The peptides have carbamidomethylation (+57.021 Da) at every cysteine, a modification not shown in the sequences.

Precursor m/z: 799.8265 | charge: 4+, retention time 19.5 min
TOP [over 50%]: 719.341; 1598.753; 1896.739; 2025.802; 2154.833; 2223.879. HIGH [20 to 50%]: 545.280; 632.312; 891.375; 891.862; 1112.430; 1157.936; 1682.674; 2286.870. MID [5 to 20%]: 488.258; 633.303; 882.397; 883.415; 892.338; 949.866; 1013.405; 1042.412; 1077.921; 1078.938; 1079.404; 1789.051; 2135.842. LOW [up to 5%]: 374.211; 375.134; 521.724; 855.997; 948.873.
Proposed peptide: RYYGSGGEQSEHSEDVDEECYSSGGGGAAR, probability 0.90
Molecular formula: C128H186N40O55S; Explained intensity: 65%; Cleavages seen: 11 of 29; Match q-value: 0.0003
Assignments: y4 374.211; y6 488.258; y11++ 521.724; y7 545.280; y8 632.312; y9 719.341; y10 882.397; b16++ 891.375; b17++ 948.873; b18++ 1013.405; b19++ 1077.921; b20++ 1157.936; b15 1682.674; b17 1896.739; b18 2025.802; b19 2154.833

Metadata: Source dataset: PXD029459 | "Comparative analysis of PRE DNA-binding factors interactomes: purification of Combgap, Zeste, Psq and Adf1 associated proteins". Biological source: Drosophila melanogaster. Experimental condition: strain: S2 cells; material: nuclear extract; extract: immunoprecipitation eluate. The proteins underwent trypsin digestion. Acquired on Orbitrap Fusion Lumos.